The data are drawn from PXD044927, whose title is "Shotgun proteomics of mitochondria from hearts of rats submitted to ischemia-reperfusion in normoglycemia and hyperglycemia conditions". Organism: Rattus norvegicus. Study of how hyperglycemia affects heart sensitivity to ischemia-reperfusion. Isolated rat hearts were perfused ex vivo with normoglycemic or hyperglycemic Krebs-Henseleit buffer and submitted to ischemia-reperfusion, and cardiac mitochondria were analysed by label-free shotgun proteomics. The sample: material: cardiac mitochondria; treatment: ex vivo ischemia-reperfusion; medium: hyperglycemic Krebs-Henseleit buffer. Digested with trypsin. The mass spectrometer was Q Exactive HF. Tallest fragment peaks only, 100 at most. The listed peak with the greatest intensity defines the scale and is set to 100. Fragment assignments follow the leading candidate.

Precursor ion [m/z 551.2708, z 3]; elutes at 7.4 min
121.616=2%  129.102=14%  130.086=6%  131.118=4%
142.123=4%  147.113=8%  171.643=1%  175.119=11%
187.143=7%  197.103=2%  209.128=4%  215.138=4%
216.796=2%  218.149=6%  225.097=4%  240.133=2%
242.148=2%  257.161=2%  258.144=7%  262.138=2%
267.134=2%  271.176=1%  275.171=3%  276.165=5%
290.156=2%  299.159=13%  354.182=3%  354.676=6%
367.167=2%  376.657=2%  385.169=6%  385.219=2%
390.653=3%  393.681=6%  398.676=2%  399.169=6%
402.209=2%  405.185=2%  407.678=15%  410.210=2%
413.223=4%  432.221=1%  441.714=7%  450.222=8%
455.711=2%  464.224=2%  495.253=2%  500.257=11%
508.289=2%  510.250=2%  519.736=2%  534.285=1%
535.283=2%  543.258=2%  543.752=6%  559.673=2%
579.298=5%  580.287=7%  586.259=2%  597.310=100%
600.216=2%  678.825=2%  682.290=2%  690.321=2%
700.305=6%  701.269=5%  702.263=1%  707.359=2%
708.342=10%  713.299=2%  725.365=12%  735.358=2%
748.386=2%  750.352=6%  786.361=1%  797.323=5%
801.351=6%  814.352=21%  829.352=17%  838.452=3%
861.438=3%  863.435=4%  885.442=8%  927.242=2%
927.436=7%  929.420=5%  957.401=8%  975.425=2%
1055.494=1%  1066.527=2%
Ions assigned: 175.119 -> y1, 276.165 -> y2, 413.223 -> y3, 500.257 -> y4, 597.310 -> y5, 299.159 -> y5^2+, 725.365 -> y6, 838.452 -> y7, 1066.527 -> y9, 215.138 -> b2, 586.259 -> b5, 700.305 -> b6, 814.352 -> b7, 407.678 -> b7^2+, 927.436 -> b8, 464.224 -> b8^2+, 1055.494 -> b9, 579.298 -> y5-H2O, 580.287 -> y5-NH3, 290.156 -> y5-H2O^2+, 707.359 -> y6-H2O, 708.342 -> y6-NH3, 354.182 -> y6-H2O^2+, 354.676 -> y6-NH3^2+, 682.290 -> b6-H2O, 750.352 -> b7-CH4SO, 797.323 -> b7-NH3, 398.676 -> b7-H2O^2+, 399.169 -> b7-NH3^2+, 863.435 -> b8-CH4SO, 455.711 -> b8-NH3^2+, 519.736 -> b9-NH3^2+, 187.143 -> a2, 197.103 -> internal-SH-CO, 225.097 -> internal-SH, 242.148 -> internal-LQ
Sequence: LTSHM(+15.99)NNLQPSHTR [very high, 99%]
Molecular formula: C67H110N24O23S
Mass error: +0.6 ppm
Bond coverage: 10 of 13
Measured neutral mass: 1650.791 Da